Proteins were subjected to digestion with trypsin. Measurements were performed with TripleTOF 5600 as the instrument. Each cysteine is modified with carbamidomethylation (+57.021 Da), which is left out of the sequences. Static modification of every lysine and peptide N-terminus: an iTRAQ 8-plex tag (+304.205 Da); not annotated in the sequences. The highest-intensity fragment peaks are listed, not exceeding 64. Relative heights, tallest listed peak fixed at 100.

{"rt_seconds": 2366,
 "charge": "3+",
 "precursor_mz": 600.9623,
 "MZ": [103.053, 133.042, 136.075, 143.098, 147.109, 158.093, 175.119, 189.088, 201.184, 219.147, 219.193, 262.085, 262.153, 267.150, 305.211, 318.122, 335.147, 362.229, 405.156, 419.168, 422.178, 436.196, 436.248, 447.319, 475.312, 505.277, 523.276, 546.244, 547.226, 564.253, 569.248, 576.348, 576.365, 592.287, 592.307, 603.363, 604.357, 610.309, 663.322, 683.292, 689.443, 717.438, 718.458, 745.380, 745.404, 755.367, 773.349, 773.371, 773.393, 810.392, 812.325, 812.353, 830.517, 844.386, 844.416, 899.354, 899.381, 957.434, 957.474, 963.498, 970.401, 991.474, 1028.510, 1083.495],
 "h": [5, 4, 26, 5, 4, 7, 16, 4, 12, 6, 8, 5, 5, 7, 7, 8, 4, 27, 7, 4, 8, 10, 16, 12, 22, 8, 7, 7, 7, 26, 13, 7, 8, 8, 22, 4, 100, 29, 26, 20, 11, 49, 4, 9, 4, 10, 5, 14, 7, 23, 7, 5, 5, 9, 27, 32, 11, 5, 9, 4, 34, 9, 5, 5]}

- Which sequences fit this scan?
  MSSYAFFVQTCR, 0.99

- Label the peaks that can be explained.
  b3	610.309
b5	844.416
imm Y	136.075
y4	564.253
y5	663.322
y6	810.392
b3-H2O	592.307
b1	436.248
y1	175.119
b4	773.371
b4-H2O	755.367
y3	436.196
y7	957.474
b6	991.474
a4	745.380
y2-NH3	318.122
b2-H2O	505.277
intact tag	305.211
b2	523.276
y4-NH3	547.226
y1-NH3	158.093
y4-H2O	546.244
y8	1028.510
imm C(cam)	133.042
y2	335.147
y3-NH3	419.168